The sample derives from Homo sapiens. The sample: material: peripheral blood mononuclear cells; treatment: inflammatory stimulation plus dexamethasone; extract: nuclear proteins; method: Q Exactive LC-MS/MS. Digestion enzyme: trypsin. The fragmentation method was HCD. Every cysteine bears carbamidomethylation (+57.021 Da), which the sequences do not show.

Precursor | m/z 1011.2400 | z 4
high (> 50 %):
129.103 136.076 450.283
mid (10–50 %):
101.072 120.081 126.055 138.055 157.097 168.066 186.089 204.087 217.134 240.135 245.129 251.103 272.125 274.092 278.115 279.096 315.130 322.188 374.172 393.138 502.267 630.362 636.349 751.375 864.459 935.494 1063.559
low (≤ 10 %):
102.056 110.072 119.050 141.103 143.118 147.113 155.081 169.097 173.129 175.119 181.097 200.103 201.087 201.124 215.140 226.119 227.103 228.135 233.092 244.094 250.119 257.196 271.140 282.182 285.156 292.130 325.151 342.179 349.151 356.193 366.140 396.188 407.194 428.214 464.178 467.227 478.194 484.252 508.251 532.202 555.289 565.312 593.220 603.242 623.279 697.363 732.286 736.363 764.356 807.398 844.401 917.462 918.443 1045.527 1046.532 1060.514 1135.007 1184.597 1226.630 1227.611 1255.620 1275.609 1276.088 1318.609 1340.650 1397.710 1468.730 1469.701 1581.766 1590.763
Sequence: GVDYNAEIPFEKKPALGFYDTSEENYQALDADFRK as its M+1 isotope - highly likely, 85%; else another sequence or form - less likely, 15%
Mods: none
Formula: C183H266N44O60
Calculated monoisotopic mass: 4039.9116 Da
Intensity explained: 69%
Bonds covered: 16 of 34
Protein: Cell division cycle 5-like protein (CDC5L, Q99459)
Position in protein: 207-241
Protein's organism: Homo sapiens
Measured neutral mass: 4040.931 Da (M+1 peak)
Fragment ions:
- 147.113: y1
- 450.283: y3
- 565.312: y4
- 636.349: y5
- 751.375: y6
- 864.459: y7
- 935.494: y8
- 1063.559: y9
- 1226.630: y10
- 1340.650: y11
- 1469.701: y12
- 1135.007: y19 2+
- 1275.609: y22 2+
- 1060.514: y27 3+
- 157.097: b2
- 272.125: b3
- 217.134: y3-NH3 2+
- 1046.532: y9-NH3
- 1581.766: y27-NH3 2+
- 532.202: b5-NH3
- 603.242: b6-NH3
- 732.286: b7-NH3
- 129.103: a2
- 141.103: int. PA-CO
- 169.097: int. PA
- 186.089: int. NA
- 200.103: int. QA
- 201.087: int. AE
- 244.094: int. EN
- 245.129: int. PF
- 250.119: int. YN-CO
- 251.103: int. DY-CO
- 257.196: int. KK
- 278.115: int. YN
- 279.096: int. DY
- 282.182: int. PAL
- 292.130: int. YQ
- 315.130: int. NAE
- 349.151: int. YNA
- 374.172: int. PFE
- 393.138: int. DYN
- 428.214: int. NAEI
- 464.178: int. DYNA
- 478.194: int. YNAE
- 502.267: int. PFEK
- 630.362: int. PFEKK
- 101.072: Imm-Q
- 102.056: Imm-E
- 120.081: Imm-F
- 136.076: Imm-Y